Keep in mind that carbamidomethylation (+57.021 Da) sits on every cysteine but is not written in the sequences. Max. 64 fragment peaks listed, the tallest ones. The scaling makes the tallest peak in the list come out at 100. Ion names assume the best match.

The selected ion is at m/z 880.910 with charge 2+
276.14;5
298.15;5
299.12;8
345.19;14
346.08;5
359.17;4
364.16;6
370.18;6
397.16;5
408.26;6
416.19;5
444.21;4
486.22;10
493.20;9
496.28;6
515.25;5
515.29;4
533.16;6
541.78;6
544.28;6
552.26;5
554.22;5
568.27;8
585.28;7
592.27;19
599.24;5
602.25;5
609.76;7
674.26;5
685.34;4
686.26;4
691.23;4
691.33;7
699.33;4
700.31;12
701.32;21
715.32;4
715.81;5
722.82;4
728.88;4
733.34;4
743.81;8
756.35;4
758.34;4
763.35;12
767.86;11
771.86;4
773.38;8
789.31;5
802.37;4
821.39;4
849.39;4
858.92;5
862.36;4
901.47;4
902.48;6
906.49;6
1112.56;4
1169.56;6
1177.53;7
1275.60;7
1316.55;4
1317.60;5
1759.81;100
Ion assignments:
364.16 y3
397.16 b4-H2O
486.22 b5
493.20 y4
585.28 b6
592.27 y5
691.33 y6
700.31 b7
722.82 y13-NH3^2+
758.34 y14-NH3^2+
901.47 y8
1169.56 b11
1275.60 y11
First choice: EVADAVDCPLVVEGCK
Estimated confidence: confident
Molecular formula: C73H121N19O27S2; Share of listed intensity explained: 20%; Bond coverage: 8 of 15; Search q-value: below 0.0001; Precursor neutral mass: 1759.805 Da

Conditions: Proteins were digested with trypsin.